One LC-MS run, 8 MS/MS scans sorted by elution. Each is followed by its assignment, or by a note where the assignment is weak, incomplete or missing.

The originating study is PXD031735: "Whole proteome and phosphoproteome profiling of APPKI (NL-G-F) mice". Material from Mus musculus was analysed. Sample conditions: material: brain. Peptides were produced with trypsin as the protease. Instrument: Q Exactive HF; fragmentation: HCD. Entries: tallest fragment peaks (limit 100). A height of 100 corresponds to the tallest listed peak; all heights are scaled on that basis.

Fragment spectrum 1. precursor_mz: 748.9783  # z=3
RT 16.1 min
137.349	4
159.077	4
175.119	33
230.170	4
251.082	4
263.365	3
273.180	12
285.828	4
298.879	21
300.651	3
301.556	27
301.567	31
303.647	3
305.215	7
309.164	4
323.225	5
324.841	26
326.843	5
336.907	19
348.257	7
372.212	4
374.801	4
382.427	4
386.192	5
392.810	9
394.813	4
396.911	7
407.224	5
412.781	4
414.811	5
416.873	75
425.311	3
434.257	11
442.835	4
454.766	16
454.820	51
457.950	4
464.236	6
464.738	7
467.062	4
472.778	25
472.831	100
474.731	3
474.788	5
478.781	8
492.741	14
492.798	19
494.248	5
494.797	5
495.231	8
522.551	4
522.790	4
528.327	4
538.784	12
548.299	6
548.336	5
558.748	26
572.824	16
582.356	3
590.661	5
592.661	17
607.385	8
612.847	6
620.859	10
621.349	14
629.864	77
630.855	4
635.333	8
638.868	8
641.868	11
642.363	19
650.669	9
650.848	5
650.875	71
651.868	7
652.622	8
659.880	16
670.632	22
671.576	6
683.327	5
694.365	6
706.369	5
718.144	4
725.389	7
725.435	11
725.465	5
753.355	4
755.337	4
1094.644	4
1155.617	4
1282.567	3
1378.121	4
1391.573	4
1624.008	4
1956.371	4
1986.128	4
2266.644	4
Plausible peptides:
* [TMTpro]-ENSANDADDS[Phospho]T[Phospho]DTIRR via the M+1 peak: 55%
Fragment assignments: 175.119 y1 | 642.363 y5-H2O | 273.180 y4^2+ | 434.257 b1 | 635.333 b3 | 305.215 intact tag | 548.299 b2 | 706.369 b4 | 528.327 y4-NH3 | 372.212 y6-H3PO4^2+

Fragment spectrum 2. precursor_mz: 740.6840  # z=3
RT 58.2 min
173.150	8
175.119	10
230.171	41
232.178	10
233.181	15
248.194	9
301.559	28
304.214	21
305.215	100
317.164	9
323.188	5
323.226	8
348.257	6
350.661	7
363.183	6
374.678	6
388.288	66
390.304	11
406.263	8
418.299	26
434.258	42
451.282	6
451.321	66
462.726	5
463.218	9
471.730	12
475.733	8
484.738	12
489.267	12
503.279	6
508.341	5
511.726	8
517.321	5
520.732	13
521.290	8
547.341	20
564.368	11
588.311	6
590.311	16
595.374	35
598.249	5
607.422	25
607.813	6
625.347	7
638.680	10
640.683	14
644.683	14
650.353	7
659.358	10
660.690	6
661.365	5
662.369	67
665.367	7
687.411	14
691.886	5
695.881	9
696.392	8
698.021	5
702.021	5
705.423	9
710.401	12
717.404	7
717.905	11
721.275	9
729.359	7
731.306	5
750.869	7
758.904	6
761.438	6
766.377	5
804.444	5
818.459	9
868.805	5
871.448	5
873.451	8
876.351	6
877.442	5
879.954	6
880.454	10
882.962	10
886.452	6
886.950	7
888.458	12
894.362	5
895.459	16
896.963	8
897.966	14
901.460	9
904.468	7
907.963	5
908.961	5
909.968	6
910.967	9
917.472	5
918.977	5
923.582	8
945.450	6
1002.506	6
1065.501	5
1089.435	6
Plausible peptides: unknown

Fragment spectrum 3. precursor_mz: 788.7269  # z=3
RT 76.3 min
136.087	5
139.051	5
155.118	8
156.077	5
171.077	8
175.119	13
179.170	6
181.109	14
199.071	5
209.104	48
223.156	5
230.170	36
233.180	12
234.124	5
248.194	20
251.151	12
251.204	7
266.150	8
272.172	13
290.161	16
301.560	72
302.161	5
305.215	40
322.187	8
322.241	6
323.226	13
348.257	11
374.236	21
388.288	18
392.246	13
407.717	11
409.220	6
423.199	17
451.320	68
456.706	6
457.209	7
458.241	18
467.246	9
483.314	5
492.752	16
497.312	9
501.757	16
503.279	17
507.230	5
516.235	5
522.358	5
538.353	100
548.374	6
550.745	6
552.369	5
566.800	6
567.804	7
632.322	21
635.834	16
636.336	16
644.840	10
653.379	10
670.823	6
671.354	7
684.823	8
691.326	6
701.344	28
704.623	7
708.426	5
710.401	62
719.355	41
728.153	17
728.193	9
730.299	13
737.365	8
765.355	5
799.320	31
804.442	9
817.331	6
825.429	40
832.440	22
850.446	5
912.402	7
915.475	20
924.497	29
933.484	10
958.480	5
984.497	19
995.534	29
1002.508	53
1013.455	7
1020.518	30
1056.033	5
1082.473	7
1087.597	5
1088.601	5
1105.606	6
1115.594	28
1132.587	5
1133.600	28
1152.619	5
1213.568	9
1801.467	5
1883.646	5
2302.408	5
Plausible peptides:
* [TMTpro]-S[Phospho]EESLTSLHAVDGDSK[TMTpro] via the M+1 peak: 99%
Fragment assignments: 538.353 y2 | 451.320 y1 | 710.401 y4 | 209.104 int. HA | 719.355 b4-H3PO4 | 305.215 intact tag | 825.429 y5 | 799.320 b4-H2O | 1020.518 b7-H3PO4 | 924.497 y6 | 995.534 y7 | 1133.600 b8-H3PO4 | 832.440 b5-H3PO4 | 632.322 b3-H3PO4 | 423.199 int. HAVD | 503.279 b2-H3PO4 | 636.336 b9-H3PO4^2+ M+1 | 635.834 b9-H3PO4^2+ | 181.109 int. HA-CO | 730.299 b3 | 251.151 int. LH | 933.484 b6-H3PO4 | 653.379 y3 | 1213.568 b8-H2O | 684.823 b9^2+ | 322.187 int. LHA | 671.354 b10-H3PO4^2+ | 1013.455 b6-H2O | 912.402 b5-H2O | 409.220 int. SLHA | 817.331 b4 | 566.800 y8^2+ | 223.156 int. LH-CO | 1132.587 y8

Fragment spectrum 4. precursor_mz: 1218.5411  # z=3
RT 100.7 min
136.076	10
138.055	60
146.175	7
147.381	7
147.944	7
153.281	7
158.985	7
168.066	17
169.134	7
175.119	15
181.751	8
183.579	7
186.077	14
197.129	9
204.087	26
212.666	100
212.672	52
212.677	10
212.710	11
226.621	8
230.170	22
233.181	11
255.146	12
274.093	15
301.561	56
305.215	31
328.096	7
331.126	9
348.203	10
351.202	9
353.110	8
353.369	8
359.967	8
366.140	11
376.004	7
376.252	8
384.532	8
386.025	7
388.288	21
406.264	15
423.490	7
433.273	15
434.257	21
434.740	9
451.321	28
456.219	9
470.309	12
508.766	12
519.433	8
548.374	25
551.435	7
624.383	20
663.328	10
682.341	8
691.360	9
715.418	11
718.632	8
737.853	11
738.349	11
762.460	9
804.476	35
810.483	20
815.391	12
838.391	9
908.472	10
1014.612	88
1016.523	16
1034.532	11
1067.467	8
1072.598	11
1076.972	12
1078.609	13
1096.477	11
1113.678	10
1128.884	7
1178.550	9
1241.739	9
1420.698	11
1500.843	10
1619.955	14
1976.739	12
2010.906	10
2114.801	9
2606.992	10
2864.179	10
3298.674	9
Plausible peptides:
* [TMTpro]-QRGS[Phospho]WDSQQDGSGYES[Phospho]DGAVPLPM[Oxidation]PGPVVR via the M+1 peak: 45%
* [TMTpro]-QRGS[Phospho]WDSQQDGSGY[Phospho]ESDGAVPLPM[Oxidation]PGPVVR via the M+1 peak: 30%
Too few site-determining ions to place the modification firmly.
Fragment assignments (top candidate): 1014.612 y10-CH4SO | 804.476 y8-CH4SO | 305.215 intact tag | 624.383 y6 | 1016.523 b6-H3PO4 | 433.273 b1 | 175.119 y1 | 1078.609 y10 | 470.309 y4 | 508.766 b6-H3PO4^2+ | 738.349 b10-H3PO4^2+ M+1 | 737.853 b10-H3PO4^2+ | 715.418 b4-H3PO4 | 136.076 Y immonium | 1113.678 y11-CH4SO | 2864.179 b23-H2O | 434.740 y8^2+ | 838.391 b13-H3PO4^2+ | 1241.739 y13-CH4SO

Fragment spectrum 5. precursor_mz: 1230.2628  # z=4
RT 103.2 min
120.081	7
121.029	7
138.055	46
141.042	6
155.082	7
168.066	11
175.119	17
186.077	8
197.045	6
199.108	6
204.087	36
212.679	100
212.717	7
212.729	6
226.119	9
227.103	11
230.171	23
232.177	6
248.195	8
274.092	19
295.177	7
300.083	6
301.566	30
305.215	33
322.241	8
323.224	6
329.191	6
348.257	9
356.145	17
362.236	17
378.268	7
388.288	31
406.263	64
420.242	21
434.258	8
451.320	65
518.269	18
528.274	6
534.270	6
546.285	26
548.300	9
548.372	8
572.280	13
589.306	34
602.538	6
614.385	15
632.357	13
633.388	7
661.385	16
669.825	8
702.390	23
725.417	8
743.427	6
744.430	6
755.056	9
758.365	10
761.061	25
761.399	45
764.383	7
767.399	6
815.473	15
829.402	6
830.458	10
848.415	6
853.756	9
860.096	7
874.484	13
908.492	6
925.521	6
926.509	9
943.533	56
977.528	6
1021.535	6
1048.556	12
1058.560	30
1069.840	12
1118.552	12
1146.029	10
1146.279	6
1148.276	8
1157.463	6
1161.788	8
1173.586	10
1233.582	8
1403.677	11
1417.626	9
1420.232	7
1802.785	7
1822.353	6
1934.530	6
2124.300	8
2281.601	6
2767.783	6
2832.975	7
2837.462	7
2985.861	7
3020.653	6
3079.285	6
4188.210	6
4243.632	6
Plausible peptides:
* [TMTpro]-TPEELEDDS[Phospho]DFEQEDYDVRS[Phospho]RTS[Phospho]VQTEDDQLIAGQSAR: 15%
* [TMTpro]-TPEELEDDS[Phospho]DFEQEDYDVRSRT[Phospho]S[Phospho]VQTEDDQLIAGQSAR: 10%
* [TMTpro]-TPEELEDDS[Phospho]DFEQEDYDVRS[Phospho]RT[Phospho]SVQTEDDQLIAGQSAR: 10%
* [TMTpro]-TPEELEDDS[Phospho]DFEQEDY[Phospho]DVRSRTS[Phospho]VQTEDDQLIAGQSAR: 10%
Too few site-determining ions to place the modification firmly.
Fragment assignments (top candidate): 406.263 b1 | 943.533 y9 | 761.399 b4 | 589.306 y6 | 305.215 intact tag | 1058.560 y10 | 702.390 y7 | 518.269 y5 | 356.145 int. PEE | 175.119 y1 | 815.473 y8 | 572.280 y6-NH3 | 874.484 b5 | 632.357 b3 | 1118.552 b7 | 1403.677 y13 | 1173.586 y11 | 1417.626 b10-H3PO4 | 926.509 y9-NH3 | 1233.582 b8 | 120.081 F immonium | 378.268 a1 | 534.270 int. YDVR | 925.521 y9-H2O

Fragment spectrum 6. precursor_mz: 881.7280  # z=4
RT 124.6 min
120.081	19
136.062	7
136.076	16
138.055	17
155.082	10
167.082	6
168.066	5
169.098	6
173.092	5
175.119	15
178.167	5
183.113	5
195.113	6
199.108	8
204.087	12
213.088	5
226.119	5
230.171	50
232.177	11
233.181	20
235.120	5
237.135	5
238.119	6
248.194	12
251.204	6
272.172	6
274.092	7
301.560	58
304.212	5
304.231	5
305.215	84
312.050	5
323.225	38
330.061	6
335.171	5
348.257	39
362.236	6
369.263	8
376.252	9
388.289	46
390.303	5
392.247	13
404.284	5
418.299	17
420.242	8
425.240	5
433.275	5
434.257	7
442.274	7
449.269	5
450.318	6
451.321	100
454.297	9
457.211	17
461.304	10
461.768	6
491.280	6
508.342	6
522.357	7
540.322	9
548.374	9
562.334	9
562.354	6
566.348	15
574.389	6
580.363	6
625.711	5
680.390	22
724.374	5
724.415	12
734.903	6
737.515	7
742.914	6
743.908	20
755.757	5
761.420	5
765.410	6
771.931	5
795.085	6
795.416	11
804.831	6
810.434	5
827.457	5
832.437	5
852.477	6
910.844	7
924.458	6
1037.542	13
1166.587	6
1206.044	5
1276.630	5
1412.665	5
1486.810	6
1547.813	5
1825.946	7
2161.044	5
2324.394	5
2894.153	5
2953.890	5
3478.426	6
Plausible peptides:
* [TMTpro]-K[TMTpro]TS[Phospho]TDFSEVIK[TMTpro]QELEDNDK[TMTpro] via the M+1 peak: 75%
* [TMTpro]-K[TMTpro]T[Phospho]STDFSEVIK[TMTpro]QELEDNDK[TMTpro] via the M+1 peak: 20%
Too few site-determining ions to place the modification firmly.
Fragment assignments (top candidate): 451.321 y1 | 305.215 intact tag | 680.390 y3 | 743.908 b8-H3PO4^2+ | 120.081 F immonium | 566.348 y2 | 1037.542 y6 | 795.416 y4 | 562.334 b5-H3PO4^2+ | 454.297 b3-H3PO4^2+ | 369.263 b1^2+ | 737.515 b1 | 1166.587 y7 | 924.458 y5 | 1486.810 b8-H3PO4 | 1276.630 y8-H2O

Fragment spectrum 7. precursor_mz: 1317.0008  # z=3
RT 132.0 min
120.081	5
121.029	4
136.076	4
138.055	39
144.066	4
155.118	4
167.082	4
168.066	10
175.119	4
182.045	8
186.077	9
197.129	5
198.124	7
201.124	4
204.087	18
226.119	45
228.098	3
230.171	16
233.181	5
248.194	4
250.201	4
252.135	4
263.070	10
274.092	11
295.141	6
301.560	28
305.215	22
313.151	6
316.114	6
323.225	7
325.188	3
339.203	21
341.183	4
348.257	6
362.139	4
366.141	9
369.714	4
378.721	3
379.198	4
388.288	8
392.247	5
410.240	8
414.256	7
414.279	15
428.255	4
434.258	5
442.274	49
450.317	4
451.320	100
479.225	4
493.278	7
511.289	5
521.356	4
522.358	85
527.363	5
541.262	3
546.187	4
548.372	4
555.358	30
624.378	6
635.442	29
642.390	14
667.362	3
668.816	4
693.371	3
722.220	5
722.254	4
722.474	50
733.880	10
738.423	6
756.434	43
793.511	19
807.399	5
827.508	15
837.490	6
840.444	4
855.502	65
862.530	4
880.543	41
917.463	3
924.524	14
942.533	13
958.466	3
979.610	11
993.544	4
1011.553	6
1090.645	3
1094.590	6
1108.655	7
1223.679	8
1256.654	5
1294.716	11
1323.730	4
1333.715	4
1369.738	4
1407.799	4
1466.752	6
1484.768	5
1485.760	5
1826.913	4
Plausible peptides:
* [TMTpro]-HLSNVSSTGSIDM[Oxidation]VDS[Phospho]PQLATLADEVSASLAK[TMTpro] via the M+1 peak: 60%
* [TMTpro]-HLSNVSST[Phospho]GSIDM[Oxidation]VDSPQLATLADEVSASLAK[TMTpro] via the M+1 peak: 10%
* [TMTpro]-HLSNVSS[Phospho]TGSIDM[Oxidation]VDSPQLATLADEVSASLAK[TMTpro] via the M+1 peak: 10%
* [TMTpro]-HLSNVSSTGS[Phospho]IDM[Oxidation]VDSPQLATLADEVSASLAK[TMTpro] via the M+1 peak: 10%
Too few site-determining ions to place the modification firmly.
Fragment assignments (top candidate): 451.320 y1 | 522.358 y2 | 855.502 b5 | 722.474 y4 | 442.274 b1 | 226.119 int. PQ | 756.434 b4 | 880.543 y6 | 555.358 b2 | 635.442 y3 | 305.215 intact tag | 339.203 int. PQL | 793.511 y5 | 414.279 a1 | 827.508 a5 | 642.390 b3 | 924.524 b6-H2O | 942.533 b6 | 1294.716 y10 | 979.610 y7 | 263.070 int. DM[Oxidation] | 410.240 int. PQLA | 1223.679 y9 | 1108.655 y8 | 198.124 int. PQ-CO | 738.423 b4-H2O | 837.490 b5-H2O | 1011.553 b7-H2O | 316.114 int. ADE | 624.378 b3-H2O | 1485.760 b12-NH3 | 1484.768 b12-H2O | 511.289 int. PQLAT | 1256.654 b10-H2O | 527.363 a2 | 428.255 b5^2+ | 201.124 int. LS | 1407.799 y11 | 862.530 y6-H2O | 369.714 b4-H2O^2+ | 1369.738 b11-H2O | 362.139 int. DM[Oxidation]V | 1090.645 y8-H2O | 378.721 b4^2+

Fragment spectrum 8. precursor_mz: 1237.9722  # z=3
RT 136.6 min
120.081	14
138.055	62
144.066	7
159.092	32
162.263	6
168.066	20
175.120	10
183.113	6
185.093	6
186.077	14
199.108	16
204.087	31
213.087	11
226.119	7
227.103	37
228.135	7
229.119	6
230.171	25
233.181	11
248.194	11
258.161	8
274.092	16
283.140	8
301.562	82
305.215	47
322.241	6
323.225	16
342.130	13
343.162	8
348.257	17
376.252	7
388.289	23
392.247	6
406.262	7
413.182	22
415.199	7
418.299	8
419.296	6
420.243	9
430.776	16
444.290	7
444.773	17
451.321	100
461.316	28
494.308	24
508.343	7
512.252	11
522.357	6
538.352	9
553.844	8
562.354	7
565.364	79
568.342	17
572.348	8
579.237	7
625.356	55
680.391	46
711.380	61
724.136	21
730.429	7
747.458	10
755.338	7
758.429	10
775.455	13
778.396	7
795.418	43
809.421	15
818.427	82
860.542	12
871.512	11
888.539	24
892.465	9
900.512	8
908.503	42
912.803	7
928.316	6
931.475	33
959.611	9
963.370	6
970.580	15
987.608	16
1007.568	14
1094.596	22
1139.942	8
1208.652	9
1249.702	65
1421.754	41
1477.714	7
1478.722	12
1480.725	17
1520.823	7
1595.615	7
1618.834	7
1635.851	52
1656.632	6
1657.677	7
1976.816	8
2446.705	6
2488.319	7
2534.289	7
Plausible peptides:
* [TMTpro]-RQWIVFDGDVDPEWVENLNSVLDDNK[TMTpro] via the M+1 peak: 95%
Fragment assignments: 451.321 y1 | 818.427 b11^2+ | 565.364 y2 | 1249.702 b7 | 711.380 b9^2+ | 625.356 b7^2+ | 1635.851 b11 | 305.215 intact tag | 680.391 y3 | 795.418 y4 | 908.503 y5 | 1421.754 b9 | 227.103 int. PE | 931.475 b13^2+ | 159.092 W immonium | 461.316 b1 | 494.308 b5^2+ | 888.539 b4 | 413.182 int. PEW | 1094.596 y7 | 444.773 b4^2+ | 987.608 b5 | 199.108 int. PE-CO | 809.421 b11-H2O^2+ | 970.580 b5-NH3 | 1007.568 y6 | 120.081 F immonium | 342.130 int. DPE | 775.455 b3 | 860.542 a4 | 512.252 int. PEWV | 871.512 b4-NH3 | 213.087 int. DP | 758.429 b3-NH3 | 747.458 a3 | 959.611 a5 | 1208.652 y8 | 343.162 int. VEN | 572.348 b2-NH3 | 755.338 int. PEWVEN | 1520.823 b10 | 778.396 y4-NH3 | 228.135 int. NL | 1618.834 b11-NH3 | 415.199 int. EWV | 185.093 int. DP-CO | 229.119 int. VE